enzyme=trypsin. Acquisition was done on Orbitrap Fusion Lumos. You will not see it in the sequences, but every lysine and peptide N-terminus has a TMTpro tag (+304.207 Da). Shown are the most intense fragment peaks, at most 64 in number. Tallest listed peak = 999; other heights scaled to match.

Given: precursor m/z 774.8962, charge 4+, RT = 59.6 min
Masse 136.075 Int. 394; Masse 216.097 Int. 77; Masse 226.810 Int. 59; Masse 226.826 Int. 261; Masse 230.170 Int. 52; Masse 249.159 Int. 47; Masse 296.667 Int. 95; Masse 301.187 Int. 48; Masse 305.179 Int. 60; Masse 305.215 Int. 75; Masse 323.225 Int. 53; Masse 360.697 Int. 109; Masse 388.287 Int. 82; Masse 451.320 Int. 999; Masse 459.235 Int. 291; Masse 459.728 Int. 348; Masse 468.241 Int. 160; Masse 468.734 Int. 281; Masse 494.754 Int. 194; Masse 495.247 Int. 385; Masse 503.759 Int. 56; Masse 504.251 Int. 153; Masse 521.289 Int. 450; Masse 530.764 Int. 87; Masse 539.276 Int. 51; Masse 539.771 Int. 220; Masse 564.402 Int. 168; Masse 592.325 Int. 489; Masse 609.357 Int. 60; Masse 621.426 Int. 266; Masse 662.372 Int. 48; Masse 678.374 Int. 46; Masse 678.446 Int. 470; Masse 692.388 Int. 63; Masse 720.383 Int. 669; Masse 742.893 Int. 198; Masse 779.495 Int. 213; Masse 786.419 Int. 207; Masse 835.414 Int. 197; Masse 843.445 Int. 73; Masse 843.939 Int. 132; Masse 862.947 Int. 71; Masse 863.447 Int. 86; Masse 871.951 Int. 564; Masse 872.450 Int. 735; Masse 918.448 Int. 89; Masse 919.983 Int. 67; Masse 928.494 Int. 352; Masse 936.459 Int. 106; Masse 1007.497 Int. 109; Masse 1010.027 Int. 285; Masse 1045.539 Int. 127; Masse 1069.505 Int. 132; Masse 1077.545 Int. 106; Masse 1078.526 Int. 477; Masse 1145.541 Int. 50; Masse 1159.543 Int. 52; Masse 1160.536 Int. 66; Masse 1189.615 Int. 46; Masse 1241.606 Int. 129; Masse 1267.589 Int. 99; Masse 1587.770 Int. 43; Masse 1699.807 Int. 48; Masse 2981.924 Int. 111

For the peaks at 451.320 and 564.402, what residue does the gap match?
Observed difference: 113.082. Matching residue: leucine or isoleucine (L/I). Residue mass: 113.084.

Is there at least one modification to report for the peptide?
Yes, report deamidation on N5.

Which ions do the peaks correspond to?
y1 at 451.320; y2 at 564.402; y3 at 621.426; y4 at 678.446; y5 at 779.495; y12²⁺ at 786.419; y13²⁺ at 843.445; y14²⁺ at 871.951; y15²⁺ at 928.494; y16²⁺ at 1010.027; y17²⁺ at 1045.539; b2 at 521.289; b3 at 592.325; b4 at 720.383; b5 at 835.414; b6 at 936.459; b7 at 1007.497; b8 at 1078.526; b9 at 1241.606; b19²⁺ at 1159.543; y14-H2O²⁺ at 862.947; y14-NH3²⁺ at 863.447; y15-NH3²⁺ at 919.983; b6-H2O at 918.448; b18-NH3²⁺ at 1069.505; a4 at 692.388; internal TGG at 216.097; immonium Y at 136.075; intact tag at 305.215; y14²⁺ isotope at 872.450

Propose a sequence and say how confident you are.
TDAQN[+0.9840]TAAYIGNGDRAETYTGGLK 0.99

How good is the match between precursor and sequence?
The m/z should be 774.8987 in theory, so the error is -3.2 ppm.